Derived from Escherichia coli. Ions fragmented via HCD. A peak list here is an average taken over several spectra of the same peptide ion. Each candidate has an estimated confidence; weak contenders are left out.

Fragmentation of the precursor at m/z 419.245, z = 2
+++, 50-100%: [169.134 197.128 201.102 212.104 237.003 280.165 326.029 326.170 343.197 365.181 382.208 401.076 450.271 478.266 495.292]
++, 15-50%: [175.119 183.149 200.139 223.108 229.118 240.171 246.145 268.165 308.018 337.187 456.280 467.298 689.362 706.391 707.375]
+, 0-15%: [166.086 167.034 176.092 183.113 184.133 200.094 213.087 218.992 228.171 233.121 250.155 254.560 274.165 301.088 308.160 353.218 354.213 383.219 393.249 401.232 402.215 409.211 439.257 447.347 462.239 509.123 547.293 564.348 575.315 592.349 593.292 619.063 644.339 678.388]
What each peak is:
y2-NH3	229.118
a3	240.171
y2	246.145
b3-H2O	250.155
b3	268.165
y3-NH3	326.170
y3	343.197
a4	354.213
b4-NH3	365.181
b4	382.208
y4-NH3	439.257
y4	456.280
a5	467.298
b5-NH3	478.266
b5	495.292
a6	564.348
b6-NH3	575.315
b6	592.349
a7	678.388
b7-NH3	689.362
b7	706.391
Top hit: GPLNLPNL (99%)
Modified residues: none
From protein: Phosphopentomutase (deoB, P0A6K6)
Residues: 49-56
Order not shown by the fragments: G1-L3